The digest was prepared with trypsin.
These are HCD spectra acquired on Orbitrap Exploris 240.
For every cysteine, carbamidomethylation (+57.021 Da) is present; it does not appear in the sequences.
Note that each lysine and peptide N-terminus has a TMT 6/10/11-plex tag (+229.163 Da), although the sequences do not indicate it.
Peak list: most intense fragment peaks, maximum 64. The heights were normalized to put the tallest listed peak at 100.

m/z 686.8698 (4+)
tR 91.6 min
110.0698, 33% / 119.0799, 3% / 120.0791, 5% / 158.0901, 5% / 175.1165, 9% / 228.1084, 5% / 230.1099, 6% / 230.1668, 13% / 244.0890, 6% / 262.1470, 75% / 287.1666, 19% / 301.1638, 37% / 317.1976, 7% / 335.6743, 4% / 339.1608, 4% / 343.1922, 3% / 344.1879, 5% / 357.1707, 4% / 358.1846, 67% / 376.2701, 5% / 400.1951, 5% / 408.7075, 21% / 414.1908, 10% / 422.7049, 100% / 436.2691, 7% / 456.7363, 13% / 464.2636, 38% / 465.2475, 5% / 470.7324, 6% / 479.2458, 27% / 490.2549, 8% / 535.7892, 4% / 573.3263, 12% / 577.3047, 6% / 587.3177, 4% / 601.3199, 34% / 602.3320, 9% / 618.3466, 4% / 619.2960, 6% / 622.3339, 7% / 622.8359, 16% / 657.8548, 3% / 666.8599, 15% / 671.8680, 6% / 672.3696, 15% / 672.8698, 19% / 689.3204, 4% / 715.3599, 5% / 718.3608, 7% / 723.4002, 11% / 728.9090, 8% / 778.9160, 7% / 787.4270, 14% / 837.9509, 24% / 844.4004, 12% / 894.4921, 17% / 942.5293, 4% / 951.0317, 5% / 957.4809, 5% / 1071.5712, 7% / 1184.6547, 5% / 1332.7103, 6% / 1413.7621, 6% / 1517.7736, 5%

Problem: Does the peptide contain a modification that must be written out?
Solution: Nope.

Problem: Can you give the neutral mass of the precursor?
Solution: In daltons, 2743.450, from (m/z − 1.00728) × 4.

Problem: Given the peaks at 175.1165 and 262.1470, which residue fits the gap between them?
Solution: For a gap of 87.0305, the match is serine (S), with residue mass 87.0320.

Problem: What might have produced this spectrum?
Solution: SFHNELLTQLEQKVELDSR
Certainty: near certain

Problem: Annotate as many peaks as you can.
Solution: 110.0698 H immonium | 120.0791 F immonium | 158.0901 y1-NH3 | 175.1165 y1 | 230.1099 internal TQ | 230.1668 intact tag | 244.0890 internal NE | 262.1470 y2 | 301.1638 b3 2+ | 317.1976 b1 | 339.1608 internal NEL-H2O | 343.1922 internal LTQ | 357.1707 internal NEL | 358.1846 b4 2+ | 414.1908 b5-NH3 2+ | 422.7049 b5 2+ | 436.2691 a2 | 464.2636 b2 | 470.7324 b6-NH3 2+ | 479.2458 b6 2+ | 490.2549 y4 | 535.7892 b7 2+ | 573.3263 a3 | 577.3047 b8-H2O 2+ | 601.3199 b3 | 619.2960 y5 | 657.8548 y9-H2O 2+ | 666.8599 y9 2+ | 715.3599 b4 | 718.3608 y6 | 723.4002 y10 2+ | 778.9160 y11-NH3 2+ | 787.4270 y11 2+ | 837.9509 y12 2+ | 844.4004 b5 | 894.4921 y13 2+ | 942.5293 y14-NH3 2+ | 951.0317 y14 2+ | 957.4809 b6 | 1184.6547 b16 2+ | 1332.7103 y9